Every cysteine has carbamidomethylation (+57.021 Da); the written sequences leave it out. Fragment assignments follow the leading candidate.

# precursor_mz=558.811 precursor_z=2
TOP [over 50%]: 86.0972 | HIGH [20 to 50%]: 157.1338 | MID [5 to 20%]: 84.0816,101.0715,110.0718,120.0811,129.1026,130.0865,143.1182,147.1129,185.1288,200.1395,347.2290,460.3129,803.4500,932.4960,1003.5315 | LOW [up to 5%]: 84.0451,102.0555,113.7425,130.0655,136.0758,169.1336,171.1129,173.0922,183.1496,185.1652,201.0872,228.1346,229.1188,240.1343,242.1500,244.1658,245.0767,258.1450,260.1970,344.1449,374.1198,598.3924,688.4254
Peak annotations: immonium L/I at 86.0972, a2 at 157.1338, y1-H2O at 129.1026, b2 at 185.1288, immonium K-NH3 at 84.0816, y3 at 347.2290, y9 at 1003.5315, y8 at 932.4960, y7 at 803.4500, y1 at 147.1129, y4 at 460.3129, y1-NH3 at 130.0865, immonium E-H2O at 84.0451, y2 at 260.1970, immonium E at 102.0555, internal DEV at 344.1449, internal AE-CO at 173.0922, internal ED at 245.0767, y6 at 688.4254, internal EV at 229.1188, internal EDE at 374.1198, internal AE at 201.0872
Peptide call: IAEDEVLSLK (prob. 99%)
Calculated mass: 1115.6074 Da
Matched intensity: 79%
Precursor neutral mass: 1115.607 Da

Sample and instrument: The peptides come from proteins digested with trypsin. The data come from Q Exactive.